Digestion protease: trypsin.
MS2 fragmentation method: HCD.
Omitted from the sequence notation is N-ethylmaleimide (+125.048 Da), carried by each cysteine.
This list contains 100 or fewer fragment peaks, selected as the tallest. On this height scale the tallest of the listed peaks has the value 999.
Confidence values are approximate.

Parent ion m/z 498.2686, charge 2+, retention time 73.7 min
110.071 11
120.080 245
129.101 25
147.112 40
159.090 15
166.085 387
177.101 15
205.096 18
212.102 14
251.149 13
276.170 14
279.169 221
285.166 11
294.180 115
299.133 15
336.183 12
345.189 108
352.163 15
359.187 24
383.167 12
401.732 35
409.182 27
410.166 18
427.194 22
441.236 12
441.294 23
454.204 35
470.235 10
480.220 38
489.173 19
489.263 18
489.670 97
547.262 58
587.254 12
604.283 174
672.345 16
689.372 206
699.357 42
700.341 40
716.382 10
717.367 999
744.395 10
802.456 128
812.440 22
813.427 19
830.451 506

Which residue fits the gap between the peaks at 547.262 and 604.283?
Spacing 57.021 -> glycine (G), residue mass 57.021.

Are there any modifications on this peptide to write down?
No modifications to list.

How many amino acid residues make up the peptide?
Number of residues: 8.

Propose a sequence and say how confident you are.
QRFDGILF (prob. 0.99)

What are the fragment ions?
120.080 -> immonium F; 166.085 -> y1; 279.169 -> y2; 285.166 -> b2; 359.187 -> b6²⁺; 489.263 -> parent-H2O²⁺; 547.262 -> b4; 587.254 -> b5-NH3; 604.283 -> b5; 689.372 -> a6; 699.357 -> b6-H2O; 700.341 -> b6-NH3; 717.367 -> b6; 802.456 -> a7; 812.440 -> b7-H2O; 813.427 -> b7-NH3; 830.451 -> b7